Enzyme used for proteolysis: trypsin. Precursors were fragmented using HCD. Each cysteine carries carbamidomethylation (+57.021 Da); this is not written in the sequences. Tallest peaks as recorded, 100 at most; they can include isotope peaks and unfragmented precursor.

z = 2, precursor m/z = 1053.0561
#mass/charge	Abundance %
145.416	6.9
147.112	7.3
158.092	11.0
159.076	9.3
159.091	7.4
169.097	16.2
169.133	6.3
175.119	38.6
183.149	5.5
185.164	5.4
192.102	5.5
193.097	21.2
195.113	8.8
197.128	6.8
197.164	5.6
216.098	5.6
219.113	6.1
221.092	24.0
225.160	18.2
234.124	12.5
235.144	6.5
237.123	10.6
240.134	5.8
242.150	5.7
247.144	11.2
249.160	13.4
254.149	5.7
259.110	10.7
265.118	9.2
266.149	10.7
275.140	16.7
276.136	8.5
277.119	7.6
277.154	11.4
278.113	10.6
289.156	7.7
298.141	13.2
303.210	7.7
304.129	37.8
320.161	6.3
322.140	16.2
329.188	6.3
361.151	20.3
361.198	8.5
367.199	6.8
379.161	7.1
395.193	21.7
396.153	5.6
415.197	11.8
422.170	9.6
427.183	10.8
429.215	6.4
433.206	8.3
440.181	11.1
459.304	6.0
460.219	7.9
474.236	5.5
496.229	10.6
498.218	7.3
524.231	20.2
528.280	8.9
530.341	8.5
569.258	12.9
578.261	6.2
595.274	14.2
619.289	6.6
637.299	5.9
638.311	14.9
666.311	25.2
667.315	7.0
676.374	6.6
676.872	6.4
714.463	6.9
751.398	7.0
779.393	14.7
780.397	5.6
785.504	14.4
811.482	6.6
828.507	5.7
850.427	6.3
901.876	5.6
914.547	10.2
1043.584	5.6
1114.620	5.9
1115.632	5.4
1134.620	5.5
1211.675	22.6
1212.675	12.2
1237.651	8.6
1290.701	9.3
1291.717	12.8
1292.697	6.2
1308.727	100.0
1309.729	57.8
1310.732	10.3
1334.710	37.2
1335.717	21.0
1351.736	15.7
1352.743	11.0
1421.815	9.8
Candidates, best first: none found
Neutral mass: 2104.098 Da